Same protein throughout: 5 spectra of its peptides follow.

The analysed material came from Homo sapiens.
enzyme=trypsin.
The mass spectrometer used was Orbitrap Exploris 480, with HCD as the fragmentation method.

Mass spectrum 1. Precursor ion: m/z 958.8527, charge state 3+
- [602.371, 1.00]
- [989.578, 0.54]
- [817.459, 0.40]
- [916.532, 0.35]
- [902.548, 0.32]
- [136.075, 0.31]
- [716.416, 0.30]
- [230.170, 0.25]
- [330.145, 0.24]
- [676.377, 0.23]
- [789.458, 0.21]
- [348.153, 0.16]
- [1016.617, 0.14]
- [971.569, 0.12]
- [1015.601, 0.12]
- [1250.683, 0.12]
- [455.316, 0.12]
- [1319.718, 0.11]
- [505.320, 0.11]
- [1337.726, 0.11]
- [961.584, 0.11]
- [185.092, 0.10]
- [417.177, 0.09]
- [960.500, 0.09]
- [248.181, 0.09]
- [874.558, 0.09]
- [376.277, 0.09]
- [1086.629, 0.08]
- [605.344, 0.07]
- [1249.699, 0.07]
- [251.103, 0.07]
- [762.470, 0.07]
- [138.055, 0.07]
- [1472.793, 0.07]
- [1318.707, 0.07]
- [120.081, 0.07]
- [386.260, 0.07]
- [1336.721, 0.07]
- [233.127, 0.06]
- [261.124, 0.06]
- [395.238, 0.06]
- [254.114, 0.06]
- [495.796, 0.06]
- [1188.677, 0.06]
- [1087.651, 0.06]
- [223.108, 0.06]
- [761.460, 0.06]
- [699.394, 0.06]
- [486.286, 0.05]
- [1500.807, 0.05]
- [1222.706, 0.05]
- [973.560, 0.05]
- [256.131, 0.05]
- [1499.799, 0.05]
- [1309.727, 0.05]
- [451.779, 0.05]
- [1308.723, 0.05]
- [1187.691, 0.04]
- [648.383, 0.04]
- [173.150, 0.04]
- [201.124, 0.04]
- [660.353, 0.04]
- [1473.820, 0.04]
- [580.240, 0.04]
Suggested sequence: RYTIAALLSPYSYSTTAVVTNPK(tmt)E [firm, 99%]
Fragment ions:
- [602.371, 1.00] = y3
- [989.578, 0.54] = b9
- [817.459, 0.40] = y5
- [916.532, 0.35] = y6
- [902.548, 0.32] = b8
- [136.075, 0.31] = Imm-Y
- [716.416, 0.30] = y4
- [230.170, 0.25] = tag ion
- [330.145, 0.24] = ?
- [676.377, 0.23] = b6
- [789.458, 0.21] = b7
- [348.153, 0.16] = ?
- [1016.617, 0.14] = ?
- [971.569, 0.12] = b9-H2O
- [1015.601, 0.12] = y7
- [1250.683, 0.12] = ?
- [455.316, 0.12] = internal PK(tmt)
- [1319.718, 0.11] = b12-NH3
- [505.320, 0.11] = y2
- [1337.726, 0.11] = ?
- [961.584, 0.11] = a9
- [185.092, 0.10] = internal SP
- [417.177, 0.09] = ?
- [960.500, 0.09] = ?
- [248.181, 0.09] = ?
- [874.558, 0.09] = a8
- [376.277, 0.09] = ?
- [1086.629, 0.08] = b10
- [605.344, 0.07] = b5
- [1249.699, 0.07] = b11
- [251.103, 0.07] = internal YS
- [762.470, 0.07] = ?
- [138.055, 0.07] = ?
- [1472.793, 0.07] = ?
- [1318.707, 0.07] = b12-H2O
- [120.081, 0.07] = ?
- [386.260, 0.07] = ?
- [1336.721, 0.07] = b12
- [233.127, 0.06] = internal PY-CO
- [261.124, 0.06] = internal PY
- [395.238, 0.06] = b7²⁺
- [254.114, 0.06] = ?
- [495.796, 0.06] = ?
- [1188.677, 0.06] = ?
- [1087.651, 0.06] = ?
- [223.108, 0.06] = internal YS-CO
- [761.460, 0.06] = ?
- [699.394, 0.06] = y4-NH3
- [486.286, 0.05] = b9-H2O²⁺
- [1500.807, 0.05] = b13 13C
- [1222.706, 0.05] = ?
- [973.560, 0.05] = ?
- [256.131, 0.05] = ?
- [1499.799, 0.05] = b13
- [1309.727, 0.05] = ?
- [451.779, 0.05] = b8²⁺
- [1308.723, 0.05] = ?
- [1187.691, 0.04] = y9
- [648.383, 0.04] = a6
- [173.150, 0.04] = ?
- [201.124, 0.04] = internal LS
- [660.353, 0.04] = b12-NH3²⁺
- [1473.820, 0.04] = ?
- [580.240, 0.04] = ?

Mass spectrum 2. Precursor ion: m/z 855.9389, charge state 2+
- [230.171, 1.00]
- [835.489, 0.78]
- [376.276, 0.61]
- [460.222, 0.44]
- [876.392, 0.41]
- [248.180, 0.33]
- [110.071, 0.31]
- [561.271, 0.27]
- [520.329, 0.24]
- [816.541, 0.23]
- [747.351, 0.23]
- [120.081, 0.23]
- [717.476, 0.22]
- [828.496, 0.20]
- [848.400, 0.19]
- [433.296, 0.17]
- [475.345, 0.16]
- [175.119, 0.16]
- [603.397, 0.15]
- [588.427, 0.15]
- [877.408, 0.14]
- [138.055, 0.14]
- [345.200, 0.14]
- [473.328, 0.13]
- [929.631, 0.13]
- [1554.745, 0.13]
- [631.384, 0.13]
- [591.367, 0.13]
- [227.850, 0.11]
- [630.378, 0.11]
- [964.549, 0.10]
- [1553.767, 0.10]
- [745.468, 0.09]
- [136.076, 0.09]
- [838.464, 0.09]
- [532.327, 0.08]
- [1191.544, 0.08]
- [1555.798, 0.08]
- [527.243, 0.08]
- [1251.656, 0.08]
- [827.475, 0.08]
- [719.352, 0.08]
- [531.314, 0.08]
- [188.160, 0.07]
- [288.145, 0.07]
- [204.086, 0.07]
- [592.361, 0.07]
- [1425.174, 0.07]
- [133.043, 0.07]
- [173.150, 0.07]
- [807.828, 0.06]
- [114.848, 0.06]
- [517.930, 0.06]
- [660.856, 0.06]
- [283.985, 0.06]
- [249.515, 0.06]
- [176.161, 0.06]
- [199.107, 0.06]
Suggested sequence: (tmt)-DDTWEPFASGK(tmt) [firm, 99%]
Fragment ions:
- [230.171, 1.00] = tag ion
- [835.489, 0.78] = y6
- [376.276, 0.61] = y1
- [460.222, 0.44] = b2
- [876.392, 0.41] = b5
- [248.180, 0.33] = ?
- [110.071, 0.31] = ?
- [561.271, 0.27] = b3
- [520.329, 0.24] = y3
- [816.541, 0.23] = ?
- [747.351, 0.23] = b4
- [120.081, 0.23] = Imm-F
- [717.476, 0.22] = ?
- [828.496, 0.20] = ?
- [848.400, 0.19] = a5
- [433.296, 0.17] = y2
- [475.345, 0.16] = ?
- [175.119, 0.16] = ?
- [603.397, 0.15] = ?
- [588.427, 0.15] = ?
- [877.408, 0.14] = ?
- [138.055, 0.14] = ?
- [345.200, 0.14] = b1
- [473.328, 0.13] = ?
- [929.631, 0.13] = ?
- [1554.745, 0.13] = ?
- [631.384, 0.13] = ?
- [591.367, 0.13] = y4
- [227.850, 0.11] = ?
- [630.378, 0.11] = ?
- [964.549, 0.10] = ?
- [1553.767, 0.10] = ?
- [745.468, 0.09] = ?
- [136.076, 0.09] = ?
- [838.464, 0.09] = ?
- [532.327, 0.08] = ?
- [1191.544, 0.08] = b8
- [1555.798, 0.08] = ?
- [527.243, 0.08] = ?
- [1251.656, 0.08] = y9
- [827.475, 0.08] = ?
- [719.352, 0.08] = a4
- [531.314, 0.08] = ?
- [188.160, 0.07] = ?
- [288.145, 0.07] = ?
- [204.086, 0.07] = ?
- [592.361, 0.07] = ?
- [1425.174, 0.07] = ?
- [133.043, 0.07] = ?
- [173.150, 0.07] = ?
- [807.828, 0.06] = ?
- [114.848, 0.06] = ?
- [517.930, 0.06] = ?
- [660.856, 0.06] = ?
- [283.985, 0.06] = ?
- [249.515, 0.06] = ?
- [176.161, 0.06] = ?
- [199.107, 0.06] = ?

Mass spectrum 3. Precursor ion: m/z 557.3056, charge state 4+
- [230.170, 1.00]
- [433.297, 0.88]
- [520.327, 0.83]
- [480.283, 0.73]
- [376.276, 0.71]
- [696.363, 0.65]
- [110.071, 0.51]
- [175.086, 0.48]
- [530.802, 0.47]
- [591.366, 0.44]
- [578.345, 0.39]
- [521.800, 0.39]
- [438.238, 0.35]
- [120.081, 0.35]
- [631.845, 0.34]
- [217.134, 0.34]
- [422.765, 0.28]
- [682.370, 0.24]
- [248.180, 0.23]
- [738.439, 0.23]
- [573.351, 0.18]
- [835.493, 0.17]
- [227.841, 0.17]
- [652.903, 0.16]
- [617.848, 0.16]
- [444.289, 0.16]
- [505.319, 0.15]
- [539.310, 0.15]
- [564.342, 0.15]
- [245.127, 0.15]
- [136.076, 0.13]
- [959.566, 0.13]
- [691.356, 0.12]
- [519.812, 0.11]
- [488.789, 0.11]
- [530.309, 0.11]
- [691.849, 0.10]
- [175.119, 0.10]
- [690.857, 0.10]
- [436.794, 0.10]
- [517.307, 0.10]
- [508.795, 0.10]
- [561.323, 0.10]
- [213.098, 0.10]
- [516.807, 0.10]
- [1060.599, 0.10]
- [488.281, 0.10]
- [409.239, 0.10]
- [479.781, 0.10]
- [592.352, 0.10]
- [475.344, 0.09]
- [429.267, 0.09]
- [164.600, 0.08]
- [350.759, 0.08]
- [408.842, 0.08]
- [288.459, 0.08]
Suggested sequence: (tmt)-K(tmt)AADDTW(ox)EPFASGK(tmt) [good, 90%]
Fragment ions:
- [230.170, 1.00] = tag ion
- [433.297, 0.88] = y2
- [520.327, 0.83] = y3
- [480.283, 0.73] = b5²⁺
- [376.276, 0.71] = y1
- [696.363, 0.65] = b8²⁺
- [110.071, 0.51] = ?
- [175.086, 0.48] = ?
- [530.802, 0.47] = b6²⁺
- [591.366, 0.44] = y4
- [578.345, 0.39] = ?
- [521.800, 0.39] = b6-H2O²⁺
- [438.238, 0.35] = ?
- [120.081, 0.35] = Imm-F
- [631.845, 0.34] = b7²⁺
- [217.134, 0.34] = internal PF-CO
- [422.765, 0.28] = b4²⁺
- [682.370, 0.24] = ?
- [248.180, 0.23] = ?
- [738.439, 0.23] = y5
- [573.351, 0.18] = y4-H2O
- [835.493, 0.17] = y6
- [227.841, 0.17] = ?
- [652.903, 0.16] = ?
- [617.848, 0.16] = ?
- [444.289, 0.16] = ?
- [505.319, 0.15] = ?
- [539.310, 0.15] = ?
- [564.342, 0.15] = ?
- [245.127, 0.15] = internal PF
- [136.076, 0.13] = ?
- [959.566, 0.13] = b5
- [691.356, 0.12] = ?
- [519.812, 0.11] = ?
- [488.789, 0.11] = ?
- [530.309, 0.11] = ?
- [691.849, 0.10] = y10²⁺
- [175.119, 0.10] = ?
- [690.857, 0.10] = ?
- [436.794, 0.10] = ?
- [517.307, 0.10] = ?
- [508.795, 0.10] = ?
- [561.323, 0.10] = ?
- [213.098, 0.10] = ?
- [516.807, 0.10] = ?
- [1060.599, 0.10] = b6
- [488.281, 0.10] = ?
- [409.239, 0.10] = y6-H2O²⁺
- [479.781, 0.10] = ?
- [592.352, 0.10] = ?
- [475.344, 0.09] = ?
- [429.267, 0.09] = ?
- [164.600, 0.08] = ?
- [350.759, 0.08] = ?
- [408.842, 0.08] = ?
- [288.459, 0.08] = ?

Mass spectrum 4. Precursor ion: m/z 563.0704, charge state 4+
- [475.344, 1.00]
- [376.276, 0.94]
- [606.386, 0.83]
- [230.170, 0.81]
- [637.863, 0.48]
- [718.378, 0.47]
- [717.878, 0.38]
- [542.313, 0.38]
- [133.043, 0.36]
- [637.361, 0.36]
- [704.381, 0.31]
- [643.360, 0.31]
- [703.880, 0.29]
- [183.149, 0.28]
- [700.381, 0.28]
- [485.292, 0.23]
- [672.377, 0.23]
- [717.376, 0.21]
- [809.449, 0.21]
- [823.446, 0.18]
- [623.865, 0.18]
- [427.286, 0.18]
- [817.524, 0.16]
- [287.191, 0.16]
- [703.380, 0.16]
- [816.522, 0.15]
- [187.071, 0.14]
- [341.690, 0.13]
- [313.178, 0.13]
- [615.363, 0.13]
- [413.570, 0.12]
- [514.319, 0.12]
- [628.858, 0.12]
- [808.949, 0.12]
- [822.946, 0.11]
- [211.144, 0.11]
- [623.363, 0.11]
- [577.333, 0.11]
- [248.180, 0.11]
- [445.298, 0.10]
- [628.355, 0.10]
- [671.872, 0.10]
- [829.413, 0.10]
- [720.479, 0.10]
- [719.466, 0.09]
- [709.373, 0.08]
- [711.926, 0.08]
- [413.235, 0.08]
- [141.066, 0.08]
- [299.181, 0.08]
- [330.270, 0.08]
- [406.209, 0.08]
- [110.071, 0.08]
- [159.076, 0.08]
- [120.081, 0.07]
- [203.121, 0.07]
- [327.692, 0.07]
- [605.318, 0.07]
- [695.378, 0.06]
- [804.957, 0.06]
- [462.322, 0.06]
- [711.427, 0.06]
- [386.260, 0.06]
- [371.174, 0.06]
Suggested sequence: (tmt)-GPTGTGESK(tmt)C(cam)PLMVK(tmt) [firm, 99%]
Fragment ions:
- [475.344, 1.00] = y2
- [376.276, 0.94] = y1
- [606.386, 0.83] = y3
- [230.170, 0.81] = tag ion
- [637.863, 0.48] = b9²⁺ 13C
- [718.378, 0.47] = ?
- [717.878, 0.38] = ?
- [542.313, 0.38] = b4
- [133.043, 0.36] = Imm-C(cam)
- [637.361, 0.36] = b9²⁺
- [704.381, 0.31] = ?
- [643.360, 0.31] = b5
- [703.880, 0.29] = ?
- [183.149, 0.28] = internal PL-CO
- [700.381, 0.28] = b6
- [485.292, 0.23] = b3
- [672.377, 0.23] = ?
- [717.376, 0.21] = b10²⁺
- [809.449, 0.21] = ?
- [823.446, 0.18] = ?
- [623.865, 0.18] = ?
- [427.286, 0.18] = internal SK(tmt)-H2O
- [817.524, 0.16] = y5 13C
- [287.191, 0.16] = b1
- [703.380, 0.16] = ?
- [816.522, 0.15] = y5
- [187.071, 0.14] = internal GE
- [341.690, 0.13] = ?
- [313.178, 0.13] = ?
- [615.363, 0.13] = a5
- [413.570, 0.12] = ?
- [514.319, 0.12] = a4
- [628.858, 0.12] = b9-H2O²⁺ 13C
- [808.949, 0.12] = ?
- [822.946, 0.11] = ?
- [211.144, 0.11] = internal PL
- [623.363, 0.11] = ?
- [577.333, 0.11] = ?
- [248.180, 0.11] = ?
- [445.298, 0.10] = internal SK(tmt)
- [628.355, 0.10] = b9-H2O²⁺
- [671.872, 0.10] = ?
- [829.413, 0.10] = ?
- [720.479, 0.10] = ?
- [719.466, 0.09] = y4
- [709.373, 0.08] = ?
- [711.926, 0.08] = ?
- [413.235, 0.08] = ?
- [141.066, 0.08] = internal TG-H2O
- [299.181, 0.08] = ?
- [330.270, 0.08] = ?
- [406.209, 0.08] = ?
- [110.071, 0.08] = ?
- [159.076, 0.08] = internal TG
- [120.081, 0.07] = ?
- [203.121, 0.07] = ?
- [327.692, 0.07] = ?
- [605.318, 0.07] = ?
- [695.378, 0.06] = ?
- [804.957, 0.06] = ?
- [462.322, 0.06] = ?
- [711.427, 0.06] = ?
- [386.260, 0.06] = ?
- [371.174, 0.06] = internal C(cam)PL

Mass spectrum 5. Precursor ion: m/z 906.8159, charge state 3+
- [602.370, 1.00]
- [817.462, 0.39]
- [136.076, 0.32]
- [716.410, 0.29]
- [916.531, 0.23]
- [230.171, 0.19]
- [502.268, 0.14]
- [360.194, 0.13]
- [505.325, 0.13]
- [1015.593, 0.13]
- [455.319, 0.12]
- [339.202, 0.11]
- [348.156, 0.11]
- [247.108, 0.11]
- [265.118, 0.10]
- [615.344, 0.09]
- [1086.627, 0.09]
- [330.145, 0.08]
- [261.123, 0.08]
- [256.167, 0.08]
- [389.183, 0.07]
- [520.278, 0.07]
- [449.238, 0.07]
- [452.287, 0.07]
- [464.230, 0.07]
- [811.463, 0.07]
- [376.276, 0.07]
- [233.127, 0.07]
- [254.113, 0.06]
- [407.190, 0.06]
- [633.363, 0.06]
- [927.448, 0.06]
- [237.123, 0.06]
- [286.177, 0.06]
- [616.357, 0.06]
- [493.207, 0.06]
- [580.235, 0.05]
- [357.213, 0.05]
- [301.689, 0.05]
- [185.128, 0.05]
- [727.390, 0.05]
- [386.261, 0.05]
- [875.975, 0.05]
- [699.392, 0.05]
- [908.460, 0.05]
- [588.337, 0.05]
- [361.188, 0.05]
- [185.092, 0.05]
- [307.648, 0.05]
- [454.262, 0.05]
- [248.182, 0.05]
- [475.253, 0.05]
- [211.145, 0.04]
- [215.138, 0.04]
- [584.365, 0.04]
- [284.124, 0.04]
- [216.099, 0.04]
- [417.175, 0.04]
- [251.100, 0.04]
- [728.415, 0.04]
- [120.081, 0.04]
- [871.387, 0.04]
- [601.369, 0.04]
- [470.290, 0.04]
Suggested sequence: YTIAALLSPYSYSTTAVVTNPK(tmt)E [firm, 99%]
Fragment ions:
- [602.370, 1.00] = y3
- [817.462, 0.39] = y5
- [136.076, 0.32] = Imm-Y
- [716.410, 0.29] = y4
- [916.531, 0.23] = y6
- [230.171, 0.19] = tag ion
- [502.268, 0.14] = b5-H2O
- [360.194, 0.13] = b3-H2O
- [505.325, 0.13] = y2
- [1015.593, 0.13] = y7
- [455.319, 0.12] = internal PK(tmt)
- [339.202, 0.11] = ?
- [348.156, 0.11] = internal SPY
- [247.108, 0.11] = b2-H2O
- [265.118, 0.10] = b2
- [615.344, 0.09] = b6-H2O
- [1086.627, 0.09] = y8
- [330.145, 0.08] = internal SPY-H2O
- [261.123, 0.08] = internal PY
- [256.167, 0.08] = internal IAA
- [389.183, 0.07] = ?
- [520.278, 0.07] = b5
- [449.238, 0.07] = b4
- [452.287, 0.07] = ?
- [464.230, 0.07] = ?
- [811.463, 0.07] = ?
- [376.276, 0.07] = ?
- [233.127, 0.07] = internal PY-CO
- [254.113, 0.06] = ?
- [407.190, 0.06] = ?
- [633.363, 0.06] = b6
- [927.448, 0.06] = ?
- [237.123, 0.06] = a2
- [286.177, 0.06] = internal TIA
- [616.357, 0.06] = ?
- [493.207, 0.06] = ?
- [580.235, 0.05] = ?
- [357.213, 0.05] = internal TIAA
- [301.689, 0.05] = y3²⁺
- [185.128, 0.05] = internal IA
- [727.390, 0.05] = ?
- [386.261, 0.05] = ?
- [875.975, 0.05] = ?
- [699.392, 0.05] = y4-NH3
- [908.460, 0.05] = ?
- [588.337, 0.05] = ?
- [361.188, 0.05] = ?
- [185.092, 0.05] = internal SP
- [307.648, 0.05] = ?
- [454.262, 0.05] = ?
- [248.182, 0.05] = ?
- [475.253, 0.05] = ?
- [211.145, 0.04] = ?
- [215.138, 0.04] = internal TI
- [584.365, 0.04] = y3-H2O
- [284.124, 0.04] = ?
- [216.099, 0.04] = internal TN
- [417.175, 0.04] = ?
- [251.100, 0.04] = internal YS
- [728.415, 0.04] = ?
- [120.081, 0.04] = ?
- [871.387, 0.04] = ?
- [601.369, 0.04] = ?
- [470.290, 0.04] = ?

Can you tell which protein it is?
Transthyretin (TTR, P02766).

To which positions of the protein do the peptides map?
GPTGTGESKCPLMVK (21-35), KAADDTWEPFASGK (55-68), DDTWEPFASGK (58-68), RYTIAALLSPYSYSTTAVVTNPKE (124-147), YTIAALLSPYSYSTTAVVTNPKE (125-147).

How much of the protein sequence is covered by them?
Out of 147 residues, 53; that is 36%.